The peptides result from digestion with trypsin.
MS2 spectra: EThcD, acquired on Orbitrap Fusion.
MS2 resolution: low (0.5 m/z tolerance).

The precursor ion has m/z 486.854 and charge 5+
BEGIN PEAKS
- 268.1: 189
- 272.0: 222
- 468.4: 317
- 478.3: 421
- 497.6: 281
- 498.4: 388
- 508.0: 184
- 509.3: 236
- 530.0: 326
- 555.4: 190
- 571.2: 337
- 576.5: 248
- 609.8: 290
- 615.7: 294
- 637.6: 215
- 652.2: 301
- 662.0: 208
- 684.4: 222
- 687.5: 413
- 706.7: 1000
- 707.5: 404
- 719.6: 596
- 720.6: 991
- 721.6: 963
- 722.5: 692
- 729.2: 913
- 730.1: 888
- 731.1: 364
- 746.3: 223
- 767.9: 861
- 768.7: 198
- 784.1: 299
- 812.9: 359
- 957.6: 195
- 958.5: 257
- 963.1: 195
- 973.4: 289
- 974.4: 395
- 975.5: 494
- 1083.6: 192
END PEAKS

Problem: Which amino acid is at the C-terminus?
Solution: Lysine [K].

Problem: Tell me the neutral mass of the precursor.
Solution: It comes to 2429.234 Da, via (m/z − 1.00728) × 5.

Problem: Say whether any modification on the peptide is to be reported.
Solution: No modification to report.

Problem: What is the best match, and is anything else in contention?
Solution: IHIAGLVISHYTDEYSHYLAK
Confidence in the match: strong, 95%
Could also be: nothing close

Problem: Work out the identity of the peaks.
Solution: 719.6 is c13++; 478.3 is z4; 687.5 is z11++; 530.0 is c10++; 784.1 is c14++; 576.5 is y14+++; 509.3 is c5; 662.0 is c12++; 268.1 is c2

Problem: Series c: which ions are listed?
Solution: c2, c5, c10, c12, c13 and c14.

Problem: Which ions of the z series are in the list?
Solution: z4 and z11.